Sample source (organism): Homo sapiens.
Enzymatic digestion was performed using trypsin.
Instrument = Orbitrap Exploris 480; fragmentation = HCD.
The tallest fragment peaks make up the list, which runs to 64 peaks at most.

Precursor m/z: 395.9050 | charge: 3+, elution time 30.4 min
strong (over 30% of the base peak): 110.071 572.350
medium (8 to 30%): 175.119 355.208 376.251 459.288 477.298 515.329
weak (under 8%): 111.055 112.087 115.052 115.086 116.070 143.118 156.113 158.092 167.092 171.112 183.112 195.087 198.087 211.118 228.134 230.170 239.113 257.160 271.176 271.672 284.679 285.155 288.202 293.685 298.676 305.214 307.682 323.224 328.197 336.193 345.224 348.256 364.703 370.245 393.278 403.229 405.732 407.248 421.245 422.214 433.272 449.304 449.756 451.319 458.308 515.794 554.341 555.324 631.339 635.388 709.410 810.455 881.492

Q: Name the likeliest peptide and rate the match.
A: (+304.21)-ATHGGLGLR
ID confidence: very high

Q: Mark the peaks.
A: 110.071 (H immonium), 112.087 (R-NH3 immonium), 115.052 (internal-GG), 143.118 (internal-GL-CO), 158.092 (y1-NH3), 167.092 (internal-HG-CO), 171.112 (internal-GL), 175.119 (y1), 195.087 (internal-HG), 211.118 (internal-TH-CO), 228.134 (internal-GGL), 239.113 (internal-TH), 271.176 (y2-NH3), 285.155 (internal-GGLG), 288.202 (y2), 298.676 (b3-H2O++), 305.214 (tag ion), 307.682 (b3++), 328.197 (y3-NH3), 336.193 (b4++), 345.224 (y3), 348.256 (a1), 355.208 (y7++), 364.703 (b5++), 376.251 (b1), 405.732 (y8++), 421.245 (b6++), 449.304 (a2), 449.756 (b7++), 458.308 (y4), 459.288 (b2-H2O), 477.298 (b2), 515.329 (y5), 555.324 (y6-NH3), 572.350 (y6), 709.410 (y7), 810.455 (y8)

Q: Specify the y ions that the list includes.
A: y1, y2, y3, y4, y5, y6, y7 and y8.